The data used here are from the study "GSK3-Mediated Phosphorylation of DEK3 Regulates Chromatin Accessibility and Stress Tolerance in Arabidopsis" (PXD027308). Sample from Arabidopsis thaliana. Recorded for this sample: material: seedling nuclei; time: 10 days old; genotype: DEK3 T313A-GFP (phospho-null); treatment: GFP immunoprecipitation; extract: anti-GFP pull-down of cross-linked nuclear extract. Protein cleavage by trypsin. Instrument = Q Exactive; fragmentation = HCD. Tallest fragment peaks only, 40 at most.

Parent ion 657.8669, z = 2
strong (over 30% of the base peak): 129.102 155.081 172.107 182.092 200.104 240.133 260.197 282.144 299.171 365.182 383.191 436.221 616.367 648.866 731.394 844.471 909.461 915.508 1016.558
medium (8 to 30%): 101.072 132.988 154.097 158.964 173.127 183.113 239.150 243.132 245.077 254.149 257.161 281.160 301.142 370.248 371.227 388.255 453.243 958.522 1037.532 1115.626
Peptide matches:
* QAVTAIDEVQKL (99%)
PTMs: none | Molecular formula: C57H99N15O20 | Calculated monoisotopic mass: 1313.7191 Da | Error: +0.1 ppm | Intensity explained: 69% | Neutral mass: 1313.719 Da | Peptide ends: one end was not made by the enzyme | Order taken from the database: Q1-A2, E8-V9, K11-L12
What each peak is: 101.072 [a1], 172.107 [a2], 182.092 [b2-H2O], 200.104 [b2], 245.077 [internal DE], 257.161 [internal QK], 260.197 [y2], 281.160 [b3-H2O], 282.144 [b3-NH3], 299.171 [b3], 371.227 [y3-NH3], 383.191 [b4-NH3], 388.255 [y3], 453.243 [b5-H2O], 616.367 [y5], 648.866 [prec-H2O(2+)], 731.394 [y6], 844.471 [y7], 909.461 [b9-H2O], 915.508 [y8], 1016.558 [y9], 1037.532 [b10-H2O], 1115.626 [y10]